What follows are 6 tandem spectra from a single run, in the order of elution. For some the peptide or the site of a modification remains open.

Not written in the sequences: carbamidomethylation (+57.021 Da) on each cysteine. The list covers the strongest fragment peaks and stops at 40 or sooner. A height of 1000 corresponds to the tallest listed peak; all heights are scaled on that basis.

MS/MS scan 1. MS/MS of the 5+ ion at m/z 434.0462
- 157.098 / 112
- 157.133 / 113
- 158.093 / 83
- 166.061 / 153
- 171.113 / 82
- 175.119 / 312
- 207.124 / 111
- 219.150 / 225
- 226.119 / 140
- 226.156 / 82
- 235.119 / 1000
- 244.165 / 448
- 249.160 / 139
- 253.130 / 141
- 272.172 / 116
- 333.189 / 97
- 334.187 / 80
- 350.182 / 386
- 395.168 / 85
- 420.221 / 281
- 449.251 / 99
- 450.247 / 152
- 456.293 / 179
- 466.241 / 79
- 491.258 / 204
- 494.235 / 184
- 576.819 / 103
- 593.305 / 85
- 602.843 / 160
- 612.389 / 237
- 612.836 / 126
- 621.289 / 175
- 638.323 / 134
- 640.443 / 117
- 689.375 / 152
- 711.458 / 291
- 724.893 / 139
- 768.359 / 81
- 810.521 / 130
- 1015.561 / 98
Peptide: none found

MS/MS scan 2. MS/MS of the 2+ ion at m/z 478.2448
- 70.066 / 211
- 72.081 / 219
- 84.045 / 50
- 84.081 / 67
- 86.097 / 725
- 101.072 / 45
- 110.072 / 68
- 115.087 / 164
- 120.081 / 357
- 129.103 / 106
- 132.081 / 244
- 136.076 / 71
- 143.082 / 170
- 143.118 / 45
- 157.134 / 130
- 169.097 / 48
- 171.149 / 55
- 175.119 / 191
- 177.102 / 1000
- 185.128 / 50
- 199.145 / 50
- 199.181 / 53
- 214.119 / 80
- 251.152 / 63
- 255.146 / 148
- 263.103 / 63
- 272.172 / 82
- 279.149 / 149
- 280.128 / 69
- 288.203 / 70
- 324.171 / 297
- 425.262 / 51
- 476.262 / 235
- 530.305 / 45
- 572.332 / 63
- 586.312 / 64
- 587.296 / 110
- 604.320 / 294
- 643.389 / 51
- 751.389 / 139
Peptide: unknown

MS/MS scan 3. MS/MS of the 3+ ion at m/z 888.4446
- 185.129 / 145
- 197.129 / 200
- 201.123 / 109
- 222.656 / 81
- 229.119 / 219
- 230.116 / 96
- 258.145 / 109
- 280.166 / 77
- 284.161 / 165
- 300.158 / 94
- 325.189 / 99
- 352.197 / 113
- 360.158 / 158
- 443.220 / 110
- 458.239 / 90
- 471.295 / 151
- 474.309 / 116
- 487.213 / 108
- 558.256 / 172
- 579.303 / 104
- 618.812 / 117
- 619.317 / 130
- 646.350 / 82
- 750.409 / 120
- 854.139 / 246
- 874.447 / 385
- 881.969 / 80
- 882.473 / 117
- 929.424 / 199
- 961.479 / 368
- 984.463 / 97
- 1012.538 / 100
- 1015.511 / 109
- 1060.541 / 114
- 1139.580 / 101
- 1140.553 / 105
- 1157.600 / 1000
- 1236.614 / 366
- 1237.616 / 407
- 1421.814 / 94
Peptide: no reliable match

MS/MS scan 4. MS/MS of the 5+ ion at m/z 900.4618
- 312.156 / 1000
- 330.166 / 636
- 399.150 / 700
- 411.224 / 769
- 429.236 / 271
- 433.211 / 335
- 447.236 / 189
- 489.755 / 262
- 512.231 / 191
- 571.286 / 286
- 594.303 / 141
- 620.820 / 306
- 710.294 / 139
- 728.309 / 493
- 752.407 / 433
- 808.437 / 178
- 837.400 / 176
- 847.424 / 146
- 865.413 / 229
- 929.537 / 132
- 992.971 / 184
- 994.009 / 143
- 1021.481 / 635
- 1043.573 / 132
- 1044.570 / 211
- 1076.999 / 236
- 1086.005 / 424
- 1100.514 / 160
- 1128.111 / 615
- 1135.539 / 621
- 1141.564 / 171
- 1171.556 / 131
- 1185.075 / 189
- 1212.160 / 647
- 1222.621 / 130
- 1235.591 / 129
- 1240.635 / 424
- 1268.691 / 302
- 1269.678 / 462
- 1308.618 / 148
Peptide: none found

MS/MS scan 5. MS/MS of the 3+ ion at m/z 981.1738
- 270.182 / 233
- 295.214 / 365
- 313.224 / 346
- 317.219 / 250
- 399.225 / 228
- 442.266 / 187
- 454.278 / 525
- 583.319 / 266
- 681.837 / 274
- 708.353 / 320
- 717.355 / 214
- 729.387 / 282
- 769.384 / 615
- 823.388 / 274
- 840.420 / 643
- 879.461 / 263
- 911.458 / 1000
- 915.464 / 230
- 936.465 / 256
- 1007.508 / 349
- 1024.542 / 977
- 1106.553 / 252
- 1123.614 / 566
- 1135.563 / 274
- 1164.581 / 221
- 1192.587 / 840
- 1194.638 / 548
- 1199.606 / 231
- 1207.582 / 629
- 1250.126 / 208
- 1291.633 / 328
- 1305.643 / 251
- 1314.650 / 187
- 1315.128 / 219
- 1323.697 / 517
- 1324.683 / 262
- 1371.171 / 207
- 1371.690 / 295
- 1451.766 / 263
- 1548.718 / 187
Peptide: no confident match

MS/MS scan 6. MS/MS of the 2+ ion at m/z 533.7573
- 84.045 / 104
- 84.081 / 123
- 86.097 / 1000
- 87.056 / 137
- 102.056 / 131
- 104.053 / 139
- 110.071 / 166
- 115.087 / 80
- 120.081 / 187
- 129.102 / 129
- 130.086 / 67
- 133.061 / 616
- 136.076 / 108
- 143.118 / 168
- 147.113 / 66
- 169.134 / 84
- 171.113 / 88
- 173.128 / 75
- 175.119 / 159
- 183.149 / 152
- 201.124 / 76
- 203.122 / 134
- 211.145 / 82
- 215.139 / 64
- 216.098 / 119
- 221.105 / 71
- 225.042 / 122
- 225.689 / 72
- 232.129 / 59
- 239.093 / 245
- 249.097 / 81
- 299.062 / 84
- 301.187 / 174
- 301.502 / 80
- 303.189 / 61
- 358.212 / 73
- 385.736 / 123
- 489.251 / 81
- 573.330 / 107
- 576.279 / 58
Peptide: unassigned

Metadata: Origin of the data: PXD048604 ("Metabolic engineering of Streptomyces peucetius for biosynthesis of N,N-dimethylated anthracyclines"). The biological material was derived from Streptomyces peucetius subsp. caesius. Protease: trypsin. Tandem mass spectra were obtained on Q Exactive HF by means of HCD fragmentation.